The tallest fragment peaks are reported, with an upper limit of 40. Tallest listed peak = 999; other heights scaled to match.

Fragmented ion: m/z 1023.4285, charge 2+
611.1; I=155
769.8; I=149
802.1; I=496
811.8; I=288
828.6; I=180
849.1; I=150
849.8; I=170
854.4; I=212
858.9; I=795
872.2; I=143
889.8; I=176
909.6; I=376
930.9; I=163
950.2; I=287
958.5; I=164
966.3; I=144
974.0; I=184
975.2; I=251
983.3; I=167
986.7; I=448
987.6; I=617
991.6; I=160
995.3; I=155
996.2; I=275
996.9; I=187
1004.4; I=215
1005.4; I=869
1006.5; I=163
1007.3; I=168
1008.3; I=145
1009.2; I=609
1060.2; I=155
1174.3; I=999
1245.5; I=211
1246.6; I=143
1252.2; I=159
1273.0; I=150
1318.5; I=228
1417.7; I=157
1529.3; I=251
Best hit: LDTPSDGDAPFM[Oxidation]M[Oxidation]EGMTAK
Est. probability: 50%
Close rivals: LDTPSDGDAPFM[Oxidation]MEGM[Oxidation]TAK (prob. 20%); LDTPSDGDAPFMM[Oxidation]EGM[Oxidation]TAK (prob. 20%)
The peaks do not settle the modification site.
Source protein: Lipocalin/cytosolic fatty-acid binding domain-containing protein (KP509_12G059300, A0A8T2TM79)
Residues: 98-116
Species: Ceratopteris richardii
Observed mass: 2044.842 Da
Fragment assignments under the best match: 611.1 -> b6-H2O, 854.4 -> b9-H2O, 858.9 -> y16^2, 872.2 -> b9, 909.6 -> y17^2, 1174.3 -> y10, 1245.5 -> y11 or b12-H2O, 1417.7 -> y13

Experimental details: Species sampled: Ceratopteris richardii. Recorded for this sample: run type: fraction series; material: frond extract; extract: native extract, size exclusion chromatography. enzyme=trypsin. MS used: Orbitrap Fusion. Fragment masses are of low resolution, good to about 0.5 m/z.